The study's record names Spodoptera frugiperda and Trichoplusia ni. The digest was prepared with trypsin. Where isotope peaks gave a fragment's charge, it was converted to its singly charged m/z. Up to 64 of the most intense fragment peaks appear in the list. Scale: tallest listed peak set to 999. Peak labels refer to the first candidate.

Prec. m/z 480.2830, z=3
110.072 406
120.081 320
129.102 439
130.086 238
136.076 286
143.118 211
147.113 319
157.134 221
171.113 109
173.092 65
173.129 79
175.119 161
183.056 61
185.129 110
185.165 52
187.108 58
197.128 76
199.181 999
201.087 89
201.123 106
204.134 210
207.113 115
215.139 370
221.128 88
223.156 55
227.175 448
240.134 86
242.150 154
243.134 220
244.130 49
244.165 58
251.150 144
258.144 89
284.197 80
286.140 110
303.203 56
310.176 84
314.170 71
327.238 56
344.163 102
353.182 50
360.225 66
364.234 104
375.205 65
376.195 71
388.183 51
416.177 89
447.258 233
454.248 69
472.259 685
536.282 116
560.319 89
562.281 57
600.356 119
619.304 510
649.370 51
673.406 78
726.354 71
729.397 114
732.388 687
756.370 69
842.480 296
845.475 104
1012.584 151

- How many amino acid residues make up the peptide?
  Residues: 13.

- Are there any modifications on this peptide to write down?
  No reportable modification.

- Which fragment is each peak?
  y4+ at 472.259, y1-H2O+ at 129.102, a2+ at 215.139, y1+ at 147.113, y7+ at 842.480, y1-NH3+ at 130.086, b2+ at 243.134, int. ALG at 242.150, y9+ at 1012.584, y5+ at 600.356, y6+ at 729.397, int. LGI at 284.197, b3+ at 314.170, y4-H2O+ at 454.248, y3+ at 375.205

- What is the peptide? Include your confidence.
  {"LEALGILEKPPMK": "confident, 99%"}

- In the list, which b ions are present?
  b2 and b3.

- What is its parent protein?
  RNA helicase (LOC118275053, A0A9R0DTR4, Spodoptera frugiperda), residues 785 to 797 (other genes whose proteins hold it: 1).

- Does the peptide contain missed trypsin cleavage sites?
  Missed cleavages: none.

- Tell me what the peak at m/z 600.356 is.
  The signal at m/z 600.356 corresponds to y5+, namely the last 5 residues (KPPMK), charge 1+.